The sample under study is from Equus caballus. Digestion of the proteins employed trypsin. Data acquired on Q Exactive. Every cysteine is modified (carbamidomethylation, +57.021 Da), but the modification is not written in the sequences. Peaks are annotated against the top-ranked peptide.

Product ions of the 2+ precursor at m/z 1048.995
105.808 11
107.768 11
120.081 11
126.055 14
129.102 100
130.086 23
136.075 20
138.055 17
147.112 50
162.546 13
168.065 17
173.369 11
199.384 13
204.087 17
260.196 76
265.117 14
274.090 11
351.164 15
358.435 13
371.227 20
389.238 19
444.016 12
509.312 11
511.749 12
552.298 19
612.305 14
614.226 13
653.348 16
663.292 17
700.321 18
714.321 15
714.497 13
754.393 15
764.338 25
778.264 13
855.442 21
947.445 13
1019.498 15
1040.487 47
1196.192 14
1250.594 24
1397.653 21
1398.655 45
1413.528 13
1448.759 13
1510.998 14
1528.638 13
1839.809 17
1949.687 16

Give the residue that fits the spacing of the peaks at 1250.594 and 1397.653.
The spacing of 147.059 matches phenylalanine (F), whose residue mass is 147.068.

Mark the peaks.
147.112 y1 +K, 260.196 y2 +L, 389.238 y3 +E, 552.298 y4 +Y, 653.348 y5 +T, 754.393 y6 +T, 855.442 y7 +T, 1250.594 y10 +TMY, 1397.653 y11 +F, 700.321 b6, 129.102 y1-H2O, 130.086 y1-NH3, 371.227 y3-H2O, 663.292 b11-H2O++, 764.338 b13-H2O++, 1040.487 parent-NH3++, 265.117 YT internal, 120.081 F immonium, 136.075 Y immonium

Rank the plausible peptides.
* KEEQGQFTMYTTTYELK [near certain, 99%]

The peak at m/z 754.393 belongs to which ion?
m/z 754.393 corresponds to y6, i.e. the last 6 residues (TTYELK), charge 1+.